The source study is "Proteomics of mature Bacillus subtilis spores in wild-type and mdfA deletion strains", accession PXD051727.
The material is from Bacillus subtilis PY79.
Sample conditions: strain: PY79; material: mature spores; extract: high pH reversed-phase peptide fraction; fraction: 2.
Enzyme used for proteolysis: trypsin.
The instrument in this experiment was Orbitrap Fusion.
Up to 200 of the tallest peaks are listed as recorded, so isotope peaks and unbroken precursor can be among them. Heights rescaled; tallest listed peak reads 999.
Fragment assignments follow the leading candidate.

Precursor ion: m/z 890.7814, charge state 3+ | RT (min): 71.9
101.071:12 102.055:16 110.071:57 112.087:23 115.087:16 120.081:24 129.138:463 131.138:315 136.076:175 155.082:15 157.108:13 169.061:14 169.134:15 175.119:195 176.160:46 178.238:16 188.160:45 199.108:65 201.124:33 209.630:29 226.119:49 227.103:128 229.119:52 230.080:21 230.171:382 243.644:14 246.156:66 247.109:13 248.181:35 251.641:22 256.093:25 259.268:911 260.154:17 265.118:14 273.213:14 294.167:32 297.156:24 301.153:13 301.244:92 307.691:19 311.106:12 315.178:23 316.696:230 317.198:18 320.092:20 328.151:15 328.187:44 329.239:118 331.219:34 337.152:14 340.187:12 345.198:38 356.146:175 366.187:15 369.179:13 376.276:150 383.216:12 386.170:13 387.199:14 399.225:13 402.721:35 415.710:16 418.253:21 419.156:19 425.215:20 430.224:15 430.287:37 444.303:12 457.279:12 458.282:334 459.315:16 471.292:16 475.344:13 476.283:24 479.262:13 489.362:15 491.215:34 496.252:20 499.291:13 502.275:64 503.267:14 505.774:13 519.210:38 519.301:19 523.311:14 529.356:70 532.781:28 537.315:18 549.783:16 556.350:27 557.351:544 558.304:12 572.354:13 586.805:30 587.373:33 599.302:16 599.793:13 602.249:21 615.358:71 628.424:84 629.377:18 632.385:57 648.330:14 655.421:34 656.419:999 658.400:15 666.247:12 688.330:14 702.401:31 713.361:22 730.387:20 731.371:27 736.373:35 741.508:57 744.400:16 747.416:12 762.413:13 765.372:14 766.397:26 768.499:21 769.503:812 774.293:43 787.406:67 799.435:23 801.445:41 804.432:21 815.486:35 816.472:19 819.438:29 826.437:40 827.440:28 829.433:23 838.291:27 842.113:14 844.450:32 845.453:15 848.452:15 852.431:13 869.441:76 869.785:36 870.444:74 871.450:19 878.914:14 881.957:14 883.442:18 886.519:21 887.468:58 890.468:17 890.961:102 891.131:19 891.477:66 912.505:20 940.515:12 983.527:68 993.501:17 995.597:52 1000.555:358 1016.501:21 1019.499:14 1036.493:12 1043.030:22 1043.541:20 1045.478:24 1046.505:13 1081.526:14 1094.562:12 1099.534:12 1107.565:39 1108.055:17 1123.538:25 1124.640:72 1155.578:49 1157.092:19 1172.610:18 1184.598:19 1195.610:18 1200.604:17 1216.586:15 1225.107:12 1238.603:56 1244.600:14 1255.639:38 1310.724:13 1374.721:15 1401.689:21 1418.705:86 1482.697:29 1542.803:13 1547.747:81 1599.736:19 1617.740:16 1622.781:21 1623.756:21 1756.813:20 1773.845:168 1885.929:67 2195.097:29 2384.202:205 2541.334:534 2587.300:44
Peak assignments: y1 at 175.119, y2 at 331.219, y3 at 418.253, y3^2+ at 209.630, y4 at 519.301, y4^2+ at 260.154, y5 at 632.385, y5^2+ at 316.696, y6 at 747.416, y7 at 804.432, y7^2+ at 402.721, y9^2+ at 532.781, b1 at 329.239, b2 at 458.282, b3 at 557.351, b4 at 656.419, b5 at 769.503, b7 at 995.597, b8 at 1124.640, y1-H2O at 157.108, y4-NH3 at 502.275, y4-NH3^2+ at 251.641, y5-NH3 at 615.358, y5-H2O^2+ at 307.691, y6-NH3 at 730.387, y7-NH3 at 787.406, y8-CH4SO at 887.468, y9-CH4SO at 1000.555, y11-CH4SO at 1172.610, y13-CH4SO at 1482.697, a1 at 301.244, a2 at 430.287, a3 at 529.356, a4 at 628.424, a5 at 741.508, int. PE-CO at 199.108, int. EV-CO at 201.124, int. PE at 227.103, int. EV at 229.119, int. YM(+15.99) at 311.106, int. M(+15.99)GD at 320.092, int. EVV at 328.187, int. IPE at 340.187, int. PEE at 356.146, int. PEEY at 519.210, int. PEEYM(+15.99) at 666.247, immonium E at 102.055, immonium R-NH3 at 112.087, immonium Y at 136.076, cleaved tag at 230.171, reporter at 129.138, reporter at 131.138, y5^2+ isotope at 317.198
Candidate peptides:
1. (+229.16)-VEVVIPEEYM(+15.99)GDIM(+15.99)GDITSRR (high)
Error: -0.7 ppm
Neutral mass: 2669.322 Da